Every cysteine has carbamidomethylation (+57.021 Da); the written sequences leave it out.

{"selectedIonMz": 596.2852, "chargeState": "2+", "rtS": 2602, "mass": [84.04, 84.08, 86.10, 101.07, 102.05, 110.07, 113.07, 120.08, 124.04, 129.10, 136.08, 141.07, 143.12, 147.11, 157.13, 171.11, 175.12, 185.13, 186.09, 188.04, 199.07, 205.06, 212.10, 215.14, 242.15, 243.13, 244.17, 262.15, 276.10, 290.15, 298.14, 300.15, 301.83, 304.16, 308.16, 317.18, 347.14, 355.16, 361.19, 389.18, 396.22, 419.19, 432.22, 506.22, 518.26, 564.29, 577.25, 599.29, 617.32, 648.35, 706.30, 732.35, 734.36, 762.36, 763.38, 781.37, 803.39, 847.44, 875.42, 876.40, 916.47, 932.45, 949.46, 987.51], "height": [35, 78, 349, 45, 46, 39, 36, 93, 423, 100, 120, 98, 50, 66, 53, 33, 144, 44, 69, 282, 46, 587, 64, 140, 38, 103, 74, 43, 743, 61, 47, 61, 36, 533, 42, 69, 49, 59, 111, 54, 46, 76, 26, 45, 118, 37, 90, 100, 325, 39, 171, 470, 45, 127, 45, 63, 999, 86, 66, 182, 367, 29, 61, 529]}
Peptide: M[+15.9949]GAGRGREEGR
Confidence in the match: 0.85
Other contenders: n/a
Formula: C44H78N20O17S
Calculated mass: 1190.5575 Da
Error: -1.3 ppm
Share of listed intensity explained: 29%
Backbone bonds with an ion: 3 of 10
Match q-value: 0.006
Taxon: Sordaria macrospora
Order not fixed by the main ion series: M1-G2, G4-G10
Peak annotations: 84.04 (imm. E-H2O) | 102.05 (imm. E) | 141.07 (b2-CH4SO) | 175.12 (y1) | 186.09 (int GAG) | 205.06 (b2) | 212.10 (b3-CH4SO) | 276.10 (b3) | 564.29 (precursor-CH4SO++) | 916.47 (y8) | 987.51 (y9)

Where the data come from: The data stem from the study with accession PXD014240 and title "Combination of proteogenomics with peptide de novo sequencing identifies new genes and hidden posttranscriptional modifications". The sample derives from Sordaria macrospora. Recorded for this sample: strain: R19027 (wild type); genotype: wild type; genome: PRJNA391581; material: mycelium; time: 7 days; medium: BMM liquid medium; method: trypsin digestion, pH 8. The digest was prepared with trypsin.